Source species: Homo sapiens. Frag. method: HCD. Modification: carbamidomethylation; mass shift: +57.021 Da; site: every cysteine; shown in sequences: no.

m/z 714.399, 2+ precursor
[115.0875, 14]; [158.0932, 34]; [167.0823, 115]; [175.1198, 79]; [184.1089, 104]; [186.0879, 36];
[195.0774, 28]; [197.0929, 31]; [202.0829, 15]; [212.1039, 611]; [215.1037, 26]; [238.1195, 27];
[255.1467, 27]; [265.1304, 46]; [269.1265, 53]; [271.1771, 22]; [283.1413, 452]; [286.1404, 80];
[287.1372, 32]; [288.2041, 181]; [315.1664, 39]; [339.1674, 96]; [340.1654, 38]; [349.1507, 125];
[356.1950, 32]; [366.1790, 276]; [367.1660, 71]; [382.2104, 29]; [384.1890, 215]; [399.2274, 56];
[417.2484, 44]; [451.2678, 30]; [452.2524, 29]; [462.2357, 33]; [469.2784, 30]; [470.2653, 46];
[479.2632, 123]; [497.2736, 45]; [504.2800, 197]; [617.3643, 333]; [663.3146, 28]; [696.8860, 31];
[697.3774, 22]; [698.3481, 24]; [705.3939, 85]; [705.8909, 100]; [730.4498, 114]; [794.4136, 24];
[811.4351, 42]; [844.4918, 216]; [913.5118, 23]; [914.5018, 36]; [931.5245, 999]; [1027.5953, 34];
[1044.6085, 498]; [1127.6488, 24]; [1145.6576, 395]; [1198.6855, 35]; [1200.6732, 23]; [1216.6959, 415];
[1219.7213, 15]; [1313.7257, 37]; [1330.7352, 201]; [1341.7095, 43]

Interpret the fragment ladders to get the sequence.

Converting the precursor at m/z 714.399 (2+) to neutral mass gives 1426.783 Da.

y series read C-terminus first; origin at water plus a proton (19.018):
y1 175.1198: +156.1020 = R
y2 288.2041: +113.0843 = L/I
y3 417.2484: +129.0443 = E
y4 504.2800: +87.0316 = S
y5 617.3643: +113.0843 = L/I
y6 730.4498: +113.0855 = L/I
y7 844.4918: +114.0420 = N
y8 931.5245: +87.0327 = S
y9 1044.6085: +113.0840 = L/I
y10 1145.6576: +101.0491 = T
y11 1216.6959: +71.0383 = A
y12 1330.7352: +114.0393 = N
Delta (MH+ - last y): 97.06 = P

b ions in order from the N-terminus, measured from a proton (1.007):
b2 212.1039: +211.0966 = a gap consistent with N + P
b3 283.1413: +71.0374 = A
b4 384.1890: +101.0477 = T
b5 497.2736: +113.0846 = L/I
b7 698.3481: +201.0745 = a gap consistent with N + S
b8 811.4351: +113.0870 = L/I

We match the spectrum to PNATISNILSELR, calculated mass 1426.778 Da. The ladders do not distinguish L from I.

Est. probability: 99%
Ions assigned: 175.12 (y1); 288.20 (y2); 417.25 (y3); 504.28 (y4); 617.36 (y5); 730.45 (y6); 844.49 (y7); 931.52 (y8); 1044.61 (y9); 1145.66 (y10); 1216.70 (y11); 1330.74 (y12); 212.10 (b2); 283.14 (b3); 384.19 (b4); 497.27 (b5); 698.35 (b7); 811.44 (b8); 158.09 (y1-NH3); 271.18 (y2-NH3); 913.51 (y8-H2O); 914.50 (y8-NH3); 1127.65 (y10-H2O); 1198.69 (y11-H2O); 195.08 (b2-NH3); 265.13 (b3-H2O); 366.18 (b4-H2O); 367.17 (b4-NH3); 479.26 (b5-H2O); 794.41 (b8-NH3); 184.11 (a2); 255.15 (a3); 356.20 (a4); 469.28 (a5); 705.39 (precursor-H2O++); 705.89 (precursor-NH3++); 186.09 (int NA); 202.08 (int SN); 269.13 (int NAT-H2O); 287.14 (int NAT); 315.17 (int ISN)